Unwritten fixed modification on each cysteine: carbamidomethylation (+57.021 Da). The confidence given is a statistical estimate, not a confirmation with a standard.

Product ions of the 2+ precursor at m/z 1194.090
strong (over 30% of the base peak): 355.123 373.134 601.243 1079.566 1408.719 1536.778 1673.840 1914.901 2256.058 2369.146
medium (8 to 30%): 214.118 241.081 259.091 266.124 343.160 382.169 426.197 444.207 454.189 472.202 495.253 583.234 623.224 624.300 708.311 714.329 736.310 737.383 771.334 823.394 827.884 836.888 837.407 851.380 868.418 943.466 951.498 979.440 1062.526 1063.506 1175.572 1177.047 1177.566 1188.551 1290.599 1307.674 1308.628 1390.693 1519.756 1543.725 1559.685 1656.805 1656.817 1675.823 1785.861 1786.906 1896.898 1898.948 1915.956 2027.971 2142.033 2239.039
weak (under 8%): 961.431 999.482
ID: EENVEIHQTLDQTLLELNNL with a sodium ion in place of a proton (+21.982 Da) (unlocalised)
Confidence: 90%
Neutral mass: 2386.165 Da
What each peak is:
214.118 → internal NV
241.081 → b(2)-H2O
259.091 → b(2)
266.124 → internal HQ
343.160 → y(3)-NH3
355.123 → b(3)-H2O
373.134 → b(3)
444.207 → a(4)
454.189 → b(4)-H2O
472.202 → b(4)
583.234 → b(5)-H2O
601.243 → b(5)
624.300 → y(5)
714.329 → b(6)
737.383 → y(6)
823.394 → a(7)
851.380 → b(7)
951.498 → y(8)
961.431 → b(8)-H2O
979.440 → b(8)
1062.526 → y(9)-NH3
1079.566 → y(9)
1175.572 → b(10)-H2O
1177.566 → y(10)-NH3
1290.599 → b(11)-H2O
1307.674 → y(11)
1390.693 → y(12)-H2O
1408.719 → y(12)
1519.756 → y(13)-NH3
1536.778 → y(13)
1656.817 → y(14)-NH3
1673.840 → y(14)
1786.906 → y(15)
1896.898 → b(16)-H2O
1898.948 → y(16)-NH3
1914.901 → b(16)
1915.956 → y(16)
2027.971 → b(17)
2142.033 → b(18)
2239.039 → b(19)-NH3
2256.058 → b(19)

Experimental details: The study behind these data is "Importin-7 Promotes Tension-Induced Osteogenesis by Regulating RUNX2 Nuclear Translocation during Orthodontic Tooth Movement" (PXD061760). The sample material stems from Rattus norvegicus. Cleaved with trypsin. Instrument = Q Exactive. Note that fragments of known charge are reported as if singly charged.